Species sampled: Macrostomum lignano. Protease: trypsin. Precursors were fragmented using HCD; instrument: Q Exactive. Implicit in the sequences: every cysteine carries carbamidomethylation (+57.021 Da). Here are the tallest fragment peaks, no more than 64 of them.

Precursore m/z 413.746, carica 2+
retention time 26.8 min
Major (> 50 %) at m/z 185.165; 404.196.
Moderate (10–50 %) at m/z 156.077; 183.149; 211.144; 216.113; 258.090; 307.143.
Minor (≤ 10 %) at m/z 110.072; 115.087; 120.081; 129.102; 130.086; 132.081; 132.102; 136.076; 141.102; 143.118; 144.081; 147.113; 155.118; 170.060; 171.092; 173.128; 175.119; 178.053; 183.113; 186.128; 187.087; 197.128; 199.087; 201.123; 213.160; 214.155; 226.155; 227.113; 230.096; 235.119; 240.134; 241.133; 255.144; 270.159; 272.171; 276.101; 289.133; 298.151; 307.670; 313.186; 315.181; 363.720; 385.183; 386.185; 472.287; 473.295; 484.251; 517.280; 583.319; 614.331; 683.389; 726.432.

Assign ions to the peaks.
129.102 [y1-H2O], 130.086 [y1-NH3], 147.113 [y1], 183.149 [internal PI-CO], 185.165 [a2], 197.128 [internal VP], 211.144 [internal PI], 213.160 [b2], 230.096 [internal PC-CO], 258.090 [internal PC], 289.133 [y2-H2O], 307.143 [y2], 307.670 [y5(2+)], 386.185 [y3-H2O], 404.196 [y3], 517.280 [y4], 614.331 [y5]

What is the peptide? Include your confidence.
LVPIPCK
Chance of being right: 0.98

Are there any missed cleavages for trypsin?
No, none.

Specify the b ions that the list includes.
b2.